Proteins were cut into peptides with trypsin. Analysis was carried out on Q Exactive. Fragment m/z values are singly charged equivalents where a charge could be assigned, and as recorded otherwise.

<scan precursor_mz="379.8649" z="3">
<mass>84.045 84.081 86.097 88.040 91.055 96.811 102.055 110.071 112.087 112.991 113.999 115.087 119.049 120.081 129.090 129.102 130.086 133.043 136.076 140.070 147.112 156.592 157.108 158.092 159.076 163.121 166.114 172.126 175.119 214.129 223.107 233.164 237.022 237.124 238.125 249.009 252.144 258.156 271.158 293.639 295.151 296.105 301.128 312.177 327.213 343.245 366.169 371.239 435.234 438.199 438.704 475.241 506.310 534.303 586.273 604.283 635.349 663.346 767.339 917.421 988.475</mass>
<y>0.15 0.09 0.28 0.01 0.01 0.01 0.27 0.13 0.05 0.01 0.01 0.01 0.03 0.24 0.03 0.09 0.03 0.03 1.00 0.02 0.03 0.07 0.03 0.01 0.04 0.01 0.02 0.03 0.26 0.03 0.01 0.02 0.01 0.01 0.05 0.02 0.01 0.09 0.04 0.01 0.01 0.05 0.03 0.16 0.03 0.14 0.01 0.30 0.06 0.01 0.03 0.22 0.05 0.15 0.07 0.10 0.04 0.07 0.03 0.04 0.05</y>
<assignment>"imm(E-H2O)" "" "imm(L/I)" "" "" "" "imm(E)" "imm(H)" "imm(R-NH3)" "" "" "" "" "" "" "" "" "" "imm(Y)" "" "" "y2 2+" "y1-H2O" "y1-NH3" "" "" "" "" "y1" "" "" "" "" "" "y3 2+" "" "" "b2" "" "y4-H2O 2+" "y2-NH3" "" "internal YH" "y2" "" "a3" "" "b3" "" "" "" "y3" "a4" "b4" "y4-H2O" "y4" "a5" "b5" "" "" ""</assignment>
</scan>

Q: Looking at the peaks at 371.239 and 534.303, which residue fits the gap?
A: Delta = 163.064; match: tyrosine (Y) (residue mass 163.063).

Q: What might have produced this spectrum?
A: RTIYEYHR
Match confidence: high

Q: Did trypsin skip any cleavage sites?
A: Yes, 1: after R1.

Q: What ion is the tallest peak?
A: The ion at m/z 136.076 is imm(Y), corresponding to the immonium ion of tyrosine.